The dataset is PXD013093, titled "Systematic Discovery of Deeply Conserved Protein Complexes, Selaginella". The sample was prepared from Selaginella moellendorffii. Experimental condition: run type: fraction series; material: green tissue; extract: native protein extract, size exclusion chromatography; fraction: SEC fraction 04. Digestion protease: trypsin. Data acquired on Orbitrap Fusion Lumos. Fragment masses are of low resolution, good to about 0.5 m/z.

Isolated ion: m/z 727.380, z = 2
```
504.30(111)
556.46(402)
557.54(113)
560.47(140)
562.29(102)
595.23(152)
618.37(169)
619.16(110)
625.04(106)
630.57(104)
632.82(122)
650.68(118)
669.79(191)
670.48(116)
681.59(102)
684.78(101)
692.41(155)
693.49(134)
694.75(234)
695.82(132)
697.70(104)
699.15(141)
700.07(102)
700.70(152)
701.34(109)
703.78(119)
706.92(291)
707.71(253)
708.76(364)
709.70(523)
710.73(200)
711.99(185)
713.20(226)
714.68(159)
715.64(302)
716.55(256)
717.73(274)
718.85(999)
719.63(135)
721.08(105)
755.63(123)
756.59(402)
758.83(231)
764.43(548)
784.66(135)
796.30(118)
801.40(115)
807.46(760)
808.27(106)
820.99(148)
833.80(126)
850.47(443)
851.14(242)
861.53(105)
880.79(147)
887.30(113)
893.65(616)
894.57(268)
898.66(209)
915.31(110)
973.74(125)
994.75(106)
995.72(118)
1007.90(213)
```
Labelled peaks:
556.46,y5
756.59,y7 +SL
893.65,y8 +H
898.66,b8
995.72,b9 +P
718.85,parent-H2O(2+)
557.54,y5 iso1
894.57,y8 iso1
Best hit: FAVENHSLPVANR
Certainty: confident
Modifications: none; Calculated mass: 1452.7474 Da; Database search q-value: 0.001; Measured neutral mass: 1452.745 Da